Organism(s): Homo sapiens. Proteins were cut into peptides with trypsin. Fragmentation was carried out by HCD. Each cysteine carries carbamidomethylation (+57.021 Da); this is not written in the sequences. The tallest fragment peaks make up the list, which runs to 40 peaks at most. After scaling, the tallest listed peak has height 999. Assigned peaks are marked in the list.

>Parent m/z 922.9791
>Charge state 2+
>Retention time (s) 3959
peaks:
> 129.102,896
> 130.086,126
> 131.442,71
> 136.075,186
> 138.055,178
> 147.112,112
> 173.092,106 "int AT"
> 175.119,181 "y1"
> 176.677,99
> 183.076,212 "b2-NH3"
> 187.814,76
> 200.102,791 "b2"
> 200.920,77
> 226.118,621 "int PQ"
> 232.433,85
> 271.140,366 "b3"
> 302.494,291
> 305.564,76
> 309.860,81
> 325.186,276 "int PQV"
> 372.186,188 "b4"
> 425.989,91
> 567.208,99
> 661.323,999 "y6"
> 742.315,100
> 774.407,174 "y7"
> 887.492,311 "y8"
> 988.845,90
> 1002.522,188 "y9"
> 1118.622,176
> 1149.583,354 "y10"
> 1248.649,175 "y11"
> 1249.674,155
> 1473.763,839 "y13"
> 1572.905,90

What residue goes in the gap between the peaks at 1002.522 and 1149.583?
A residue mass of 147.068, that of phenylalanine (F), matches the observed gap of 147.061.

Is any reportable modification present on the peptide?
No modification to report.

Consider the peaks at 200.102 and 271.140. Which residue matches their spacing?
Measured gap 71.038 versus residue mass 71.037: a match to alanine (A).

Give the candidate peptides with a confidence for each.
AQATPQVFDLLPSSSQR - confident, 99%

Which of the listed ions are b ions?
b2, b3 and b4.

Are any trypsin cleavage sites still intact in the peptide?
None present.

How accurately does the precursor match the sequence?
Compared with the calculated m/z (922.9787), the error amounts to +0.4 ppm.

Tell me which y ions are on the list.
y1, y6, y7, y8, y9, y10, y11 and y13.